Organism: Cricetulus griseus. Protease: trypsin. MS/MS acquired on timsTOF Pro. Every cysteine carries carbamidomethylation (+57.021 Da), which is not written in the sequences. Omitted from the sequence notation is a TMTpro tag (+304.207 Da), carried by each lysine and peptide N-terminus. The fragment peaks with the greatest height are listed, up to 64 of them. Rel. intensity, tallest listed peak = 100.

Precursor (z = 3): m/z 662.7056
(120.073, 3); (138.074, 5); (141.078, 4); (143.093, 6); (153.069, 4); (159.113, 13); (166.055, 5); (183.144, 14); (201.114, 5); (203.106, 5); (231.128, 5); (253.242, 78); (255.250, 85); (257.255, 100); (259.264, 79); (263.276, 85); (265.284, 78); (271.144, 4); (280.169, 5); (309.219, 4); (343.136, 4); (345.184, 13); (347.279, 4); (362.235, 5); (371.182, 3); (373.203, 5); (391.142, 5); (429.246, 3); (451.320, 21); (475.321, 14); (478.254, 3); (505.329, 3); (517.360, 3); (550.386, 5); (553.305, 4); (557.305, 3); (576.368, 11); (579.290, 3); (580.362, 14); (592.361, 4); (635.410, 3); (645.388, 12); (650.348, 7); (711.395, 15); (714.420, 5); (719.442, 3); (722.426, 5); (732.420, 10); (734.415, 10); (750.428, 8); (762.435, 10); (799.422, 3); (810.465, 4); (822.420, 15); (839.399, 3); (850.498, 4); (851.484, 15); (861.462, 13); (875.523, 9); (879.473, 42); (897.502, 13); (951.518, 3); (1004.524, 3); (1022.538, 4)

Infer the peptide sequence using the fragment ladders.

The precursor m/z of 662.7056 at charge 3+ translates to a neutral mass of 1985.095 Da.

Here is the y series, read from the C-terminus and starting from water plus a proton (19.018):
y1 451.320: +432.302 = K(+304.21)
y2 580.362: +129.042 = E
y3 711.395: +131.033 = M
y4 810.465: +99.070 = V
y5 897.502: +87.037 = S
Going from the last y ion to the whole peptide (MH+): 1088.60 = a stretch that the mass alone does not identify

b series, read from the N-terminus, beginning at a proton (1.007):
b1 362.235: +361.228 = G with the terminal +304.21
b2 475.321: +113.086 = L/I
b3 576.368: +101.047 = T
b5 750.428: +174.060 = possibly S + S
b6 879.473: +129.045 = E

Across the two ladders, b 879.473 to the complement of y 897.502: 210.13 = a gap that could be L/I + P

Putting the steps together: GLT[174.060 Da]E[210.13 Da]SVMEK. This is not a full sequence. I and L are not distinguished.

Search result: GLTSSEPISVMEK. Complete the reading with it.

174.060 Da is SS, whose residues add up to 174.064.
210.13 Da is PI, whose residues add up to 210.137.
The whole peptide comes to 1985.100 Da, against 1985.095 measured.

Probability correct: 0.99
Ion assignments:
* 362.235 = b1
* 451.320 = y1
* 475.321 = b2
* 576.368 = b3
* 580.362 = y2
* 645.388 = b4-H2O
* 711.395 = y3
* 732.420 = b5-H2O
* 750.428 = b5
* 810.465 = y4
* 851.484 = a6
* 861.462 = b6-H2O
* 879.473 = b6
* 897.502 = y5
Further peaks fit a co-eluting peptide: SSLDDLSIDGQVK [z=3] - y2 550.386, b3 592.361, b5 822.420, y5 850.498, b7 1022.538